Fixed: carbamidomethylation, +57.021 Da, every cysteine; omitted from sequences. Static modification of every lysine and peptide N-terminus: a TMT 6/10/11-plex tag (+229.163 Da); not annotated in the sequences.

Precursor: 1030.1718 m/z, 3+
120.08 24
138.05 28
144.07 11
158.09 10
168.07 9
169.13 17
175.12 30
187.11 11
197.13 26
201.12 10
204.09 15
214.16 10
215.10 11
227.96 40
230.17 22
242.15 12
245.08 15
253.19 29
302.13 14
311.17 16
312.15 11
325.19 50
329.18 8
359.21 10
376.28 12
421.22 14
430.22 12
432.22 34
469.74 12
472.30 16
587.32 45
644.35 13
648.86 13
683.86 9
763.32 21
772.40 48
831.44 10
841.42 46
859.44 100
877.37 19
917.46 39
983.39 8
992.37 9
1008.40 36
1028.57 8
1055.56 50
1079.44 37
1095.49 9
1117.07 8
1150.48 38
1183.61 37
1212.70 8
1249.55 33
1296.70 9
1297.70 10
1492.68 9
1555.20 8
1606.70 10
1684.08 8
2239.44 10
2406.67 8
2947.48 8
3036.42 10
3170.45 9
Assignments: y1 at 175.12, y3 at 432.22, y6 at 763.32, y7 at 877.37, y8 at 1008.40, y9 at 1079.44, y10 at 1150.48, y11 at 1249.55, y14 at 1606.70, b1 at 359.21, b2 at 472.30, b3 at 587.32, b4 at 644.35, b5 at 772.40, b6 at 859.44, b8 at 1055.56, b9 at 1183.61, b10 at 1296.70, y1-NH3 at 158.09, b6-H2O at 841.42, a6 at 831.44, int PV-CO at 169.13, int SV at 187.11, int PV at 197.13, int LS at 201.12, int QL-CO at 214.16, int VD at 215.10, int QL at 242.15, int DE at 245.08, int SVD at 302.13, int QLS-H2O at 311.17, int PVQ at 325.19, int QLS at 329.18, whole tag at 230.17, b10 isotope at 1297.70
Hits:
1. ELN[+0.9840]GQSPVQLSVDEIVAAMNSEDQER [0.99]
Modified residues: deamidation on N3 | Chemical formula: C125[13C]4H211N34[15N]O50S | Bonds covered: 18 of 25 | From protein: Importin subunit alpha (Pen, P52295) | Location: 60-85 | Protein's organism: Drosophila melanogaster | Precursor neutral mass: 3087.494 Da | Residues the ladder does not order: P7-V8, S11-V12, D13-I15, S21-D23, Q24-E25

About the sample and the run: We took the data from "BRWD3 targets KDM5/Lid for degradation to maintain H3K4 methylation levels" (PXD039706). The sample was sourced from Drosophila melanogaster. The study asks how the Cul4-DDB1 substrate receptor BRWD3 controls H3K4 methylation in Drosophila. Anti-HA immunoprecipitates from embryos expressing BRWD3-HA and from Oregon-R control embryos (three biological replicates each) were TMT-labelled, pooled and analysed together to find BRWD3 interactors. Conditions of this sample: material: embryos; time: 18-24 h after egg laying; extract: anti-HA immunoprecipitation; mixed conditions: BRWD3-HA IP and Oregon-R control IP, 3 replicates each. The protease used was trypsin. Spectra from Orbitrap Fusion, fragmentation method HCD.